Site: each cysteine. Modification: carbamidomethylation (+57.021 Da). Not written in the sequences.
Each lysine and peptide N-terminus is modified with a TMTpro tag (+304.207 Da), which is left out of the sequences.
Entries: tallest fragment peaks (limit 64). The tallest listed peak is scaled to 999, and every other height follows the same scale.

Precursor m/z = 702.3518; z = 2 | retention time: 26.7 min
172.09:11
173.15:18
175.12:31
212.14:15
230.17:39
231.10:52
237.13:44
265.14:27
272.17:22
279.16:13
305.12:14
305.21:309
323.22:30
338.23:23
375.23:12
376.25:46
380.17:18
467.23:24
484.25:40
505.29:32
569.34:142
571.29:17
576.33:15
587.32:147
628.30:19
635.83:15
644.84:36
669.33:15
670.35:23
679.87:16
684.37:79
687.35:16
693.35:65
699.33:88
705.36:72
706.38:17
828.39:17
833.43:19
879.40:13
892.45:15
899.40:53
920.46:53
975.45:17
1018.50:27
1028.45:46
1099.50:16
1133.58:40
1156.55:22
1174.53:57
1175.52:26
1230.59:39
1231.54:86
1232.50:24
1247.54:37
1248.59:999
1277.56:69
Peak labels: 231.10 -> y2 +PD, 484.25 -> y4 +PR, 571.29 -> y5 +S, 628.30 -> y6 +G, 699.33 -> y7 +A, 828.39 -> y8 +E, 899.40 -> y9 +A, 1028.45 -> y10 +E, 376.25 -> b1 +A, 505.29 -> b2 +E, 576.33 -> b3 +A, 705.36 -> b4 +E, 833.43 -> b6 +AG, 920.46 -> b7 +S, 587.32 -> b9^2 +PR, 635.83 -> b10^2 +P, 467.23 -> y4-17, 687.35 -> b4-18, 693.35 -> precursor-18^2, 305.21 -> whole tag
First choice: AEAEAGSPRPD
Probability correct: 0.99
Modifications: only the fixed ones | Chemical formula: C52[13C]7H95N15[15N]2O22 | Matched intensity: 35% | Cleavages seen: 9 of 10 | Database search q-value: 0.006 | Protein: Epiplakin (EPPK1, P58107) | Organism: Homo sapiens | Neutral mass: 1402.689 Da

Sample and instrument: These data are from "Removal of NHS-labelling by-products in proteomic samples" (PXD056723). The study's record names Homo sapiens and Bos taurus. Digested with trypsin. Peptides were fragmented with HCD and the spectra were recorded on Orbitrap Ascend.